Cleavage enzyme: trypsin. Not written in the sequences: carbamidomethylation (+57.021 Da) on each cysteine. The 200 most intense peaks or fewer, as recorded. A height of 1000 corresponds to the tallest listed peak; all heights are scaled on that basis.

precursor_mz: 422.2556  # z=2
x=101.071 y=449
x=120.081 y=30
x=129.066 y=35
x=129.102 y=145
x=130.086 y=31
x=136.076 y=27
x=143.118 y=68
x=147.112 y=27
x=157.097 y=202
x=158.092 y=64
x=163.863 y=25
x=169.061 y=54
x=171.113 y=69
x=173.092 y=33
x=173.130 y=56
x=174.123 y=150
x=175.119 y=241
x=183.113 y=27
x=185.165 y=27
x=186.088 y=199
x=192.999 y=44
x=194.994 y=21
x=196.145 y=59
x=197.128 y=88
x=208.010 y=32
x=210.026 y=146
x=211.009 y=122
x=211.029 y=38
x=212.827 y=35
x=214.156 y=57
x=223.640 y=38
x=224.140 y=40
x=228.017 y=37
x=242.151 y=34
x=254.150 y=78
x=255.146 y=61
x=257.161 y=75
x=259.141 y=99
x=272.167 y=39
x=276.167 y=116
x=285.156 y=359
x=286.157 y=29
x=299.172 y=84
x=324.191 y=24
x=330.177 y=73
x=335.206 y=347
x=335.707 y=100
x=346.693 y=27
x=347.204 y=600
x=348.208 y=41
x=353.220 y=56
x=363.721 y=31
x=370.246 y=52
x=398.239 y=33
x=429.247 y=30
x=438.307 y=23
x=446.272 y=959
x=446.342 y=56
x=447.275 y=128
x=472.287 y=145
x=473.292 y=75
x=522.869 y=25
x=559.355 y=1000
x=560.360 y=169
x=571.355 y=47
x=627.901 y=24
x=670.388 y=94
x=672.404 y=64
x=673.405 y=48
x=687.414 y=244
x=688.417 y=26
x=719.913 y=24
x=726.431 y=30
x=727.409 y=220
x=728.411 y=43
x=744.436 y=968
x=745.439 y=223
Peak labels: y(1) +R 175.119; y(2) +T 276.167; y(3) +A 347.204; y(4) +V 446.272; y(4)++ 223.640; y(5) +L 559.355; y(6) +Q 687.414; y(7) +G 744.436; b(2) +VG 157.097; b(3) +Q 285.156; b(4) +L 398.239; y(1)-NH3 158.092; y(2)-NH3 259.141; y(3)-NH3 330.177; y(4)-NH3 429.247; y(6)-NH3 670.388; y(6)-H2O++ 335.206; y(7)-H2O 726.431; y(7)-NH3 727.409; a(2) 129.102; a(3) 257.161; a(4) 370.246; int VA-CO 143.118; int VA 171.113; int AT 173.092; int GQ 186.088; int QL-CO 214.156; int QL 242.151; int GQL 299.172; Q immonium 101.071; b(3) 13C 286.157; y(6)-H2O++ 13C 335.707; y(3) 13C 348.208; y(4) 13C 447.275; y(5) 13C 560.360; y(6) 13C 688.417; y(7)-NH3 13C 728.411; y(7) 13C 745.439
Call: VGQLVATR
Certainty: high
Mods: none
Formula: C36H66N12O11
Error: -0.9 ppm
Explained intensity: 79%
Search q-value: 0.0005